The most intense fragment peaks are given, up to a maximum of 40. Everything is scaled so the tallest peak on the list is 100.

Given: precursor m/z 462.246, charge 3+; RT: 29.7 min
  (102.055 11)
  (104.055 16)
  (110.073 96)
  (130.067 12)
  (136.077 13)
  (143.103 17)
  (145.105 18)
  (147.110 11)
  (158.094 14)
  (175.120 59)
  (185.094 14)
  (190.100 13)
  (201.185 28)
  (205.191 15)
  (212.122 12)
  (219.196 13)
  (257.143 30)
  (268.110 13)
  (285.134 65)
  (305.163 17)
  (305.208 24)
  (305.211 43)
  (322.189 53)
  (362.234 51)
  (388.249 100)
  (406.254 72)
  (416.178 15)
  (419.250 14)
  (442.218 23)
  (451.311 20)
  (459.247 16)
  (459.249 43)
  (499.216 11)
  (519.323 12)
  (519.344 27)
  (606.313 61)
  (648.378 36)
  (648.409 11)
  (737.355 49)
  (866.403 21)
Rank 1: (+304.21)-TIEMFHFR
Certainty: 0.99
PTMs: an iTRAQ 8-plex tag on the N-terminus | Formula: C57[13C]7H97N16[15N]O15S | Calculated monoisotopic mass: 1383.7276 Da | Explained intensity: 58% | Organism: Felis catus | Residues whose order the peaks leave open: none
Assigned peaks:
  (102.055 11) immonium E
  (104.055 16) immonium M
  (110.073 96) immonium H
  (130.067 12) n/a
  (136.077 13) n/a
  (143.103 17) n/a
  (145.105 18) n/a
  (147.110 11) n/a
  (158.094 14) y1-17
  (175.120 59) y1
  (185.094 14) n/a
  (190.100 13) n/a
  (201.185 28) n/a
  (205.191 15) n/a
  (212.122 12) n/a
  (219.196 13) n/a
  (257.143 30) n/a
  (268.110 13) n/a
  (285.134 65) int. FH
  (305.163 17) y2-17
  (305.208 24) n/a
  (305.211 43) cleaved tag
  (322.189 53) y2
  (362.234 51) n/a
  (388.249 100) n/a
  (406.254 72) b1
  (416.178 15) int. MFH
  (419.250 14) n/a
  (442.218 23) y3-17
  (451.311 20) n/a
  (459.247 16) y3
  (459.249 43) n/a
  (499.216 11) n/a
  (519.323 12) n/a
  (519.344 27) b2
  (606.313 61) y4
  (648.378 36) b3
  (648.409 11) n/a
  (737.355 49) y5
  (866.403 21) y6

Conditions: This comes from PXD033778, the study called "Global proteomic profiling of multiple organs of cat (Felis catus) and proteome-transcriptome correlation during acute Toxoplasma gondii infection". Organism(s): Felis catus. The sample: time: 7 days post-infection. Proteolytic enzyme: trypsin. MS instrument: TripleTOF 5600.